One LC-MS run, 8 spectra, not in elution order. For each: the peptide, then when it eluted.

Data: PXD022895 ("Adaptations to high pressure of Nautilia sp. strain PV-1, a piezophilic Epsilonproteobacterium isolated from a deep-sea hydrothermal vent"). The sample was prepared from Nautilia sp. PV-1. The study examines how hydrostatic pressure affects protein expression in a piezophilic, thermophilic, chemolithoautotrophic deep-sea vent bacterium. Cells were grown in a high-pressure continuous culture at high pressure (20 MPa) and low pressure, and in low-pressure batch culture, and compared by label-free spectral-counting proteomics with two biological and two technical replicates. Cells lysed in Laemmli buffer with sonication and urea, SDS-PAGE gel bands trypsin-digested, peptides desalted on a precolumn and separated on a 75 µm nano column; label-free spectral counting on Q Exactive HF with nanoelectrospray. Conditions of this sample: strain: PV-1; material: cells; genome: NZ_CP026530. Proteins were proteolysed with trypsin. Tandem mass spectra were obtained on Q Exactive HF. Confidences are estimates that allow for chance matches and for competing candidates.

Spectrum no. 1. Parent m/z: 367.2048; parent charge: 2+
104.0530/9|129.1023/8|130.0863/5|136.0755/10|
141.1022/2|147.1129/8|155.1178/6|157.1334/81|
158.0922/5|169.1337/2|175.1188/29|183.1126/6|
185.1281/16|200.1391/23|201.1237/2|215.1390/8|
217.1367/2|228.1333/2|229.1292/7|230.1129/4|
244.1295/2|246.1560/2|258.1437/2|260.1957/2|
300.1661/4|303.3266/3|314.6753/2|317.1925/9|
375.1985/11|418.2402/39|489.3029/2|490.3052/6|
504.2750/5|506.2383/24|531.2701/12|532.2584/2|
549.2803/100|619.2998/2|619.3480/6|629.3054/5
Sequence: AIMTAAR, 99%
Peak annotations: 104.0530 -> imm M | 157.1334 -> a2+ | 158.0922 -> y1-NH3+ | 175.1188 -> y1+ | 185.1281 -> b2+ | 229.1292 -> y2-NH3+ | 244.1295 -> TAA internal | 246.1560 -> y2+ | 300.1661 -> y3-NH3+ | 317.1925 -> y3+ | 418.2402 -> y4+ | 531.2701 -> y5-H2O+ | 532.2584 -> y5-NH3+ | 549.2803 -> y5+
Recorded at 36.9 min

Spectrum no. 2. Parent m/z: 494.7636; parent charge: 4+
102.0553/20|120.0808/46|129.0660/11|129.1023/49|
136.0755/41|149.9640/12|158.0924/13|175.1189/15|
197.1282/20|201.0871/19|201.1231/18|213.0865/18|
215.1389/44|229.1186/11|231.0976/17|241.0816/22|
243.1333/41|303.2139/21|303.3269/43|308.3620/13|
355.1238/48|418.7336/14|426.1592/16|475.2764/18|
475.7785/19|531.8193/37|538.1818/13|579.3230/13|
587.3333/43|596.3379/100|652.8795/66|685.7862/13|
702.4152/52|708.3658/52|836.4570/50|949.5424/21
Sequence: EENAEVIEILKEFEKR, 99%
Peak annotations: 102.0553 -> a1+ | 120.0808 -> imm F | 158.0924 -> y1-NH3+ | 175.1189 -> y1+ | 201.0871 -> AE internal | 201.1231 -> EV-CO internal | 215.1389 -> IE-CO internal | 229.1186 -> EV internal | 231.0976 -> a2+ | 241.0816 -> b2-H2O+ | 243.1333 -> IE internal | 303.2139 -> y2+ | 355.1238 -> b3-H2O+ | 418.7336 -> y6++ | 426.1592 -> b4-H2O+ | 475.2764 -> y7++ | 475.7785 -> y7++ isotope | 531.8193 -> y8++ | 579.3230 -> y4+ | 587.3333 -> y9-H2O++ | 596.3379 -> y9++ | 652.8795 -> y10++ | 702.4152 -> y11++ | 708.3658 -> y5+ | 836.4570 -> y6+ | 949.5424 -> y7+
Recorded at 137.7 min

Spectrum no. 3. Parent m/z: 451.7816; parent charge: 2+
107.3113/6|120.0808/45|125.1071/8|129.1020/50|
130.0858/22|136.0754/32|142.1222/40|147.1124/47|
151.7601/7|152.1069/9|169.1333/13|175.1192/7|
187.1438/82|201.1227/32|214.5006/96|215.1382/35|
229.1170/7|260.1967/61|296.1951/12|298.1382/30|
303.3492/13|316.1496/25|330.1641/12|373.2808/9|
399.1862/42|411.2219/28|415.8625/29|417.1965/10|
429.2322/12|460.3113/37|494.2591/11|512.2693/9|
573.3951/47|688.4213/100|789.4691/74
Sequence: LTDISILK, 99%
Peak annotations: 129.1020 -> y1-H2O+ | 130.0858 -> y1-NH3+ | 147.1124 -> y1+ | 187.1438 -> a2+ | 201.1227 -> IS internal | 215.1382 -> b2+ | 229.1170 -> DI internal | 260.1967 -> y2+ | 298.1382 -> DIS-H2O internal | 316.1496 -> DIS internal | 330.1641 -> b3+ | 373.2808 -> y3+ | 417.1965 -> TDIS internal | 429.2322 -> DISI internal | 460.3113 -> y4+ | 512.2693 -> b5-H2O+ | 573.3951 -> y5+ | 688.4213 -> y6+ | 789.4691 -> y7+
Recorded at 97.0 min

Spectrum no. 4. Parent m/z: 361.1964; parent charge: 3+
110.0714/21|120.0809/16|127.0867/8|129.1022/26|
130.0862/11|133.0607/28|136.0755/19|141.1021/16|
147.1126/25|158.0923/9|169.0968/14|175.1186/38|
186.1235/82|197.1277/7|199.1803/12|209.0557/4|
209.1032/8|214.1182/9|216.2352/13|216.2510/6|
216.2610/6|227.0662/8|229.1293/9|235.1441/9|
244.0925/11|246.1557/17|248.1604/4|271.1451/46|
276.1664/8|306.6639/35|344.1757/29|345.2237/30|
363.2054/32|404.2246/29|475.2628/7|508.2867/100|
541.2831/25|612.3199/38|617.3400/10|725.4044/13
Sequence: DQLLAHQTR, 99%
Peak annotations: 110.0714 -> imm H | 158.0923 -> y1-NH3+ | 175.1186 -> y1+ | 227.0662 -> b2-NH3+ | 244.0925 -> b2+ | 271.1451 -> y4++ | 276.1664 -> y2+ | 306.6639 -> y5++ | 363.2054 -> y6++ | 404.2246 -> y3+ | 475.2628 -> y8-NH3++ | 541.2831 -> y4+ | 612.3199 -> y5+ | 725.4044 -> y6+
Recorded at 34.5 min

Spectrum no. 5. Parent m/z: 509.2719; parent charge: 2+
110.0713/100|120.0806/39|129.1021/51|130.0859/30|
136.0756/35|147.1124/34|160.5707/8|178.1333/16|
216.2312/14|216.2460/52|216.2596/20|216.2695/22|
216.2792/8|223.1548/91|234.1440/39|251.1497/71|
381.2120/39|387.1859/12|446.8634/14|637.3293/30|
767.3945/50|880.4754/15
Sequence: HLGSLEFSK, 99%
Peak annotations: 110.0713 -> imm H | 120.0806 -> imm F | 129.1021 -> y1-H2O+ | 130.0859 -> y1-NH3+ | 147.1124 -> y1+ | 223.1548 -> a2+ | 234.1440 -> y2+ | 251.1497 -> b2+ | 381.2120 -> y3+ | 387.1859 -> GSLE internal | 637.3293 -> b6+ | 767.3945 -> y7+ | 880.4754 -> y8+
Recorded at 59.2 min

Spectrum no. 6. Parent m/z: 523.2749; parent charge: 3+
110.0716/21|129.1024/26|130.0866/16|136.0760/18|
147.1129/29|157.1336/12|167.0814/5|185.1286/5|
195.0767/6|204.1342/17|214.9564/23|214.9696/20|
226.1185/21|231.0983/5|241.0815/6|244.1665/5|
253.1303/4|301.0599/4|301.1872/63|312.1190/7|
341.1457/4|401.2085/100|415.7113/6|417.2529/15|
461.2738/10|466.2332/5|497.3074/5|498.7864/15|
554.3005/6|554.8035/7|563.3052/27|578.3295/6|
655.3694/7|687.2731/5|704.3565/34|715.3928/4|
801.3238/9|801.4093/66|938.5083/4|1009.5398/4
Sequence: EEALEYHAKPVPGK, 99%
Peak annotations: 110.0716 -> imm H | 129.1024 -> y1-H2O+ | 130.0866 -> y1-NH3+ | 136.0760 -> imm Y | 147.1129 -> y1+ | 157.1336 -> AL-CO internal | 185.1286 -> AL internal | 204.1342 -> y2+ | 231.0983 -> a2+ | 241.0815 -> b2-H2O+ | 301.1872 -> y3+ | 312.1190 -> b3-H2O+ | 417.2529 -> y8++ | 497.3074 -> y5+ | 498.7864 -> y9++ | 554.3005 -> y10-H2O++ | 554.8035 -> y10-H2O++ isotope | 563.3052 -> y10++ | 655.3694 -> y12++
Recorded at 44.6 min

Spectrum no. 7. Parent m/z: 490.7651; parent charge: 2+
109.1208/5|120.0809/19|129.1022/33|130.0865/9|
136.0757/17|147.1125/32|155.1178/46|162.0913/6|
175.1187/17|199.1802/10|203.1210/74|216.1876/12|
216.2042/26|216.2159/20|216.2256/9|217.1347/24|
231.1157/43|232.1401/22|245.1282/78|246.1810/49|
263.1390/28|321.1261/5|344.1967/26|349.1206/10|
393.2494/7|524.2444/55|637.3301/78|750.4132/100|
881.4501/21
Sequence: VMIIYEGR, 99%
Peak annotations: 136.0757 -> imm Y | 175.1187 -> y1+ | 203.1210 -> a2+ | 231.1157 -> b2+ | 232.1401 -> y2+ | 344.1967 -> b3+ | 524.2444 -> y4+ | 637.3301 -> y5+ | 750.4132 -> y6+ | 881.4501 -> y7+
Recorded at 79.6 min

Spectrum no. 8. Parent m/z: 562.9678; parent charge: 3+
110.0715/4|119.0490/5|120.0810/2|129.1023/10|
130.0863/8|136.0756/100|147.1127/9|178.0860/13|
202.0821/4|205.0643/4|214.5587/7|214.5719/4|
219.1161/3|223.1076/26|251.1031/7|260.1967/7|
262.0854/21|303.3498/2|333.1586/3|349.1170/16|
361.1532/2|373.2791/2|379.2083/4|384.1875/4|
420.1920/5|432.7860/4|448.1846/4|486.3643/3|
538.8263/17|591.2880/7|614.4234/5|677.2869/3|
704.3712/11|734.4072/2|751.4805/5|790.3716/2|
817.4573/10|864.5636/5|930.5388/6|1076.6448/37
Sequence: YSGGM[Oxidation]VPDLHQILLK, 99%
Peak annotations: 110.0715 -> imm H | 129.1023 -> y1-H2O+ | 130.0863 -> y1-NH3+ | 136.0756 -> imm Y | 147.1127 -> y1+ | 202.0821 -> SGG internal | 205.0643 -> GM[Oxidation] internal | 223.1076 -> a2+ | 251.1031 -> b2+ | 260.1967 -> y2+ | 262.0854 -> GGM[Oxidation] internal | 349.1170 -> SGGM[Oxidation] internal | 361.1532 -> GGM[Oxidation]V internal | 373.2791 -> y3+ | 379.2083 -> LHQ internal | 432.7860 -> y7++ | 448.1846 -> b5-CH4SO+ | 486.3643 -> y4+ | 538.8263 -> y9++ | 591.2880 -> PDLHQ internal | 614.4234 -> y5+ | 704.3712 -> PDLHQI internal | 751.4805 -> y6+ | 864.5636 -> y7+ | 1076.6448 -> y9+
Recorded at 122.2 min